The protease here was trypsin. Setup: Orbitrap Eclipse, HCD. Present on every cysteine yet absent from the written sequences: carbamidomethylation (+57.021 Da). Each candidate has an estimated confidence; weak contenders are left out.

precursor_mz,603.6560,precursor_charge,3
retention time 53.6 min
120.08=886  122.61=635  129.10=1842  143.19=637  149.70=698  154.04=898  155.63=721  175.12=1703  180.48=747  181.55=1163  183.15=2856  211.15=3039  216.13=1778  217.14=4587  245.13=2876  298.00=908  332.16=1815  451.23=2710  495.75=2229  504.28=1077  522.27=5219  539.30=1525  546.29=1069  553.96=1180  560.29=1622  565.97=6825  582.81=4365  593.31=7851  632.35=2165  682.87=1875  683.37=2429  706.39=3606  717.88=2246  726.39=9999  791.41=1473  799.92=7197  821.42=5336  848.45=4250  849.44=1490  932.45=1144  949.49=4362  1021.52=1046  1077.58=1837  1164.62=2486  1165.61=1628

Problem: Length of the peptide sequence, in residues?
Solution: 16 residues long.

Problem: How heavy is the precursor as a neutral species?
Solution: By the relation M = (m/z − 1.00728) × 3, M is 1807.946 Da.

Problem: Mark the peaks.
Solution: y1 +R 175.12; y3 +FE 451.23; y4 +A 522.27; y5 +A 593.31; y6 +L 706.39; y7 +D 821.42; y8 +Q 949.49; y9 +K 1077.58; y9^2 539.30; y10 +S 1164.62; y10^2 582.81; y11^2 +V 632.35; y12^2 +T 682.87; y13^2 +S 726.39; y14^2 +F 799.92; y15^2 +P 848.45; y15^3 565.97; b2 +LP 211.15; y8-NH3 932.45; y13-NH3^2 717.88; y14-NH3^2 791.41; a2 183.15; internal-PF-CO 217.14; internal-PF 245.13; internal-PFS 332.16; F immonium 120.08; y12^2 M+1 683.37

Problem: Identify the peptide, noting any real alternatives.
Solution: LPFSTVSKQDLAAFER (almost certain, 99%)